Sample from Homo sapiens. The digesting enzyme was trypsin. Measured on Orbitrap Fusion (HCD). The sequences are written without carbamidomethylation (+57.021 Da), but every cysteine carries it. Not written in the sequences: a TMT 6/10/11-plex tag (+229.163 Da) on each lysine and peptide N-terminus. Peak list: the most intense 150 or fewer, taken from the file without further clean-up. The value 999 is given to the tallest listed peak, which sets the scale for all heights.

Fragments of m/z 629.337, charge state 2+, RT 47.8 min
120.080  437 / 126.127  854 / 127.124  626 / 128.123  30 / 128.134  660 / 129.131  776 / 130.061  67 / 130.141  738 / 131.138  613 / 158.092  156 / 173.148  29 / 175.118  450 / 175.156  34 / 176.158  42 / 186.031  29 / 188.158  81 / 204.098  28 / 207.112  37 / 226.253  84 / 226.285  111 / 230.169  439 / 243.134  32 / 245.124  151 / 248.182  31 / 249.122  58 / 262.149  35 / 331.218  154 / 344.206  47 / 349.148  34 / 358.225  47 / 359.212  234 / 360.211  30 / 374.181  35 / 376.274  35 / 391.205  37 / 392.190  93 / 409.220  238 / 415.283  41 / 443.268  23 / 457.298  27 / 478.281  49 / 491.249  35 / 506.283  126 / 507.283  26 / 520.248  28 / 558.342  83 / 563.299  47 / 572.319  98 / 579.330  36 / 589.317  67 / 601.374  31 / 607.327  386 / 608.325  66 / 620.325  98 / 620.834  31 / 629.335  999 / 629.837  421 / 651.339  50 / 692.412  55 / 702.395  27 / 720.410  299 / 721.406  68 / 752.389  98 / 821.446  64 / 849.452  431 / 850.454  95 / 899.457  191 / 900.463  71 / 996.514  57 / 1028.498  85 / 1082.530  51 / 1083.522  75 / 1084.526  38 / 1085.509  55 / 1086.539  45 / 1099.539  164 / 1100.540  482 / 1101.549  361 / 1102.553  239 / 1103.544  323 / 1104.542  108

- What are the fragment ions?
  imm(F) (120.080); reporter (126.127); reporter (127.124); reporter (128.123); reporter (128.134); reporter (129.131); reporter (130.141); reporter (131.138); y1-NH3 (158.092); y1 (175.118); intact tag (230.169); LE internal (243.134); y2-NH3 (245.124); FT internal (249.122); y2 (262.149); a1 (331.218); b1 (359.212); b1 iso1 (360.211); y3-H2O (391.205); y3-NH3 (392.190); y3 (409.220); a2 (478.281); FTLE internal (491.249); b2 (506.283); b2 iso1 (507.283); y4-H2O (520.248); a3 (579.330); b3-H2O (589.317); b3 (607.327); b3 iso1 (608.325); p-H2O^2 (620.325); p^2 (629.335); p^2 iso1 (629.837); y5 (651.339); a4 (692.412); b4-H2O (702.395); b4 (720.410); y6 (752.389); b5 (849.452); b5 iso1 (850.454); y7 (899.457); y7 iso1 (900.463); b6 (996.514)

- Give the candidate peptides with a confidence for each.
  EFTLEFSR, 0.99

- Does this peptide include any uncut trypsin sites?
  Zero missed sites.

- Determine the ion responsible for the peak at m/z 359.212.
  The ion observed at m/z 359.212 is b1. It represents the first residue (E), charge 1+.

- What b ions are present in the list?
  b1, b2, b3, b4, b5 and b6.

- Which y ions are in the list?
  y1, y2, y3, y5, y6 and y7.